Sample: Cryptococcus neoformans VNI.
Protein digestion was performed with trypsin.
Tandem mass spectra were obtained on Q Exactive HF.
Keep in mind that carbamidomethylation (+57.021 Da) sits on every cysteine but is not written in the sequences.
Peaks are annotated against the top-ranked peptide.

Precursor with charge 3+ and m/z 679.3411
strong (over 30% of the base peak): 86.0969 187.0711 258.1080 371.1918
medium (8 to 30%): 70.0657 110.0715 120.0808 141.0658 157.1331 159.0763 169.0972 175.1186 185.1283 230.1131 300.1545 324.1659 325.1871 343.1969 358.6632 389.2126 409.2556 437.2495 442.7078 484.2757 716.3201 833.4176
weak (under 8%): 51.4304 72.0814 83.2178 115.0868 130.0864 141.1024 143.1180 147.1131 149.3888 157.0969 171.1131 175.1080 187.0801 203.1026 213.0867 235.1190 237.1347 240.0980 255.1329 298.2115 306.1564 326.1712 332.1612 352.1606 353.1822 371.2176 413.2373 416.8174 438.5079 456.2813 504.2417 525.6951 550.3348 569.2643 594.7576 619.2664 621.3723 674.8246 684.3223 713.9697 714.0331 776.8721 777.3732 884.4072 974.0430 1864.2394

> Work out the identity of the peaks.
* 70.0657 = Imm-P
* 72.0814 = Imm-V
* 86.0969 = Imm-L/I
* 110.0715 = Imm-H
* 120.0808 = Imm-F
* 141.1024 = internal-PA-28
* 157.1331 = internal-AL-28
* 159.0763 = a2
* 169.0972 = internal-PA
* 175.1186 = y1
* 185.1283 = internal-AL
* 187.0711 = b2
* 213.0867 = internal-PD
* 230.1131 = a3
* 235.1190 = internal-HP
* 237.1347 = internal-VH
* 240.0980 = b3-18
* 258.1080 = b3
* 298.2115 = internal-ALI
* 300.1545 = internal-DAL
* 306.1564 = internal-SVH-18
* 324.1659 = internal-SVH
* 343.1969 = a4
* 353.1822 = b4-18
* 358.6632 = y6^2
* 371.1918 = b4
* 389.2126 = y3
* 413.2373 = internal-DALI
* 437.2495 = internal-ISVH
* 442.7078 = y8^2
* 456.2813 = a5
* 484.2757 = b5
* 504.2417 = y4
* 619.2664 = y5
* 716.3201 = y6
* 776.8721 = y14^2
* 777.3732 = y14^2 isotope
* 833.4176 = y15^2
* 884.4072 = y8

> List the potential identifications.
1. ADALISVHPTFPAPDDVDR - 99%

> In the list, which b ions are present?
b2, b3, b4 and b5.

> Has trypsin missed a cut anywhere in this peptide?
Missed sites: 0.

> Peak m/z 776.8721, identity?
At m/z 776.8721 the ion is y14^2, which denotes the last 14 residues (SVHPTFPAPDDVDR), charge 2+.